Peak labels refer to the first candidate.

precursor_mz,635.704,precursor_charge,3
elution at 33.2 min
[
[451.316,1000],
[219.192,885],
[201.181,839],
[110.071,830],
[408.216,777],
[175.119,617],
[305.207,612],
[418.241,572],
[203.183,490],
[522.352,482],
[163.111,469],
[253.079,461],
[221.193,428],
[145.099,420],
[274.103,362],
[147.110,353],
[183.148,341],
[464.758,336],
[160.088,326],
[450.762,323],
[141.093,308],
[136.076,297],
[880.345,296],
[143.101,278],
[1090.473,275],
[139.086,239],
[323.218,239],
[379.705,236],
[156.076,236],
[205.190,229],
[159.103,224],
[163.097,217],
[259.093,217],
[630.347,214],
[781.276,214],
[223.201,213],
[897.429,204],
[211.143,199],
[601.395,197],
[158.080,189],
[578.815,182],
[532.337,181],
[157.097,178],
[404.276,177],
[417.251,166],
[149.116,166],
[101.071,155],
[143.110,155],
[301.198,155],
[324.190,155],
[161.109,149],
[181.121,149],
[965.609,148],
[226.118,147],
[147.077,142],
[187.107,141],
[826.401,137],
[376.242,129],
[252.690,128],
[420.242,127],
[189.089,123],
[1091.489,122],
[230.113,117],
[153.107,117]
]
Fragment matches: 451.316 (y1+ +K[iTRAQ8plex]); 522.352 (y2+ +A); 630.347 (b3+ +[iTRAQ8plex]-TSH); 379.705 (b4++ +Q); 408.216 (b5++ +G); 464.758 (b6++ +L); 578.815 (b8++ +LD); 101.071 (immonium Q); 110.071 (immonium H)
Peptide matches:
  [iTRAQ8plex]-TSHQGLLDNIAK[iTRAQ8plex] (very high)
Molecular formula: C69[13C]14H141N23[15N]2O25; Calculated monoisotopic mass: 1904.0941 Da; Intensity explained: 22%; Cleavages seen: 7 of 11; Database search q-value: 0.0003

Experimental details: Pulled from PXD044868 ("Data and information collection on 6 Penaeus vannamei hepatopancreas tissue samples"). Species of origin: Penaeus vannamei. Conditions of this sample: material: hepatopancreas; treatment: white spot syndrome virus infection; time: 12 h post infection. Digestion enzyme: trypsin. Measurements were performed with Q Exactive HF as the instrument.